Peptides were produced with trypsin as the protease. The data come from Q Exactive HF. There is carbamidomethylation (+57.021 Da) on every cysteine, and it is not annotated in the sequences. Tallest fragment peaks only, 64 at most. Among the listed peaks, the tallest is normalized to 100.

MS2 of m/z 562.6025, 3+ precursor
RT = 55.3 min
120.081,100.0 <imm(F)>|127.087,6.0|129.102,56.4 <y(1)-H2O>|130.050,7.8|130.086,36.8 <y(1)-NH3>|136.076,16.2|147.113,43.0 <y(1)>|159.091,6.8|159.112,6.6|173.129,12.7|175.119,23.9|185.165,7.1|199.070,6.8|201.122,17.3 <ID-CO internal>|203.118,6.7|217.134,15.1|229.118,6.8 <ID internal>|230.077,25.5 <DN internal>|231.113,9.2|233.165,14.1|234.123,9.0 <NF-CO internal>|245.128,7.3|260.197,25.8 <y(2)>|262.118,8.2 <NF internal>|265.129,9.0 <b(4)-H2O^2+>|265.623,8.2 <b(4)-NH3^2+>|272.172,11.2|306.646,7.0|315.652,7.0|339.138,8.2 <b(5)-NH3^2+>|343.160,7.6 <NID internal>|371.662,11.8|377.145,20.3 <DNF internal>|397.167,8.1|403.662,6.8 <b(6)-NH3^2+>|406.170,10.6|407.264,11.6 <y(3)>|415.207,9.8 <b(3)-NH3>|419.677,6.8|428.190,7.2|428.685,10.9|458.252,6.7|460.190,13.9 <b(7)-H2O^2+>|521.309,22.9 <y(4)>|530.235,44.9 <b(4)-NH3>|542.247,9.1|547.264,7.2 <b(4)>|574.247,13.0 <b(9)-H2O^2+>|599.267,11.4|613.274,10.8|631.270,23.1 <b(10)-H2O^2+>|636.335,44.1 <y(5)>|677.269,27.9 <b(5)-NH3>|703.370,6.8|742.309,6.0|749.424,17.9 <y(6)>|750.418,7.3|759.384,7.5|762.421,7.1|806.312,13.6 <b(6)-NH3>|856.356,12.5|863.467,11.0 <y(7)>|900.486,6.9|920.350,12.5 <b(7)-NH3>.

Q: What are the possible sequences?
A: QFRDM(+15.99)ENIDNFLK
Probability correct: 99%
Other candidates: none